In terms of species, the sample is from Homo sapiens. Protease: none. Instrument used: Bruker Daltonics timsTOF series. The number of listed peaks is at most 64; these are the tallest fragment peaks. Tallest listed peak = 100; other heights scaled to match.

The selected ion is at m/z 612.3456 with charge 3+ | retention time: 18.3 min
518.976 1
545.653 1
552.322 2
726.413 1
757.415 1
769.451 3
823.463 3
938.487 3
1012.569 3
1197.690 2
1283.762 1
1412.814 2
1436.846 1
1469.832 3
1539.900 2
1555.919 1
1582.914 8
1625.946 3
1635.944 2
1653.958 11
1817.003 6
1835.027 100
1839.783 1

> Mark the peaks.
y8 = 823.46; y9 = 938.49; y15^3 = 545.65; b7 = 769.45; b9 = 1012.57; b11 = 1197.69; b13 = 1412.81; b14 = 1469.83; b15 = 1582.91; b16 = 1653.96; b14-18^2 = 726.41; b16-18 = 1635.94; a16 = 1625.95; parent = 1835.03

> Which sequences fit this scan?
AEIRLVSKDGKSKGIAY - 0.99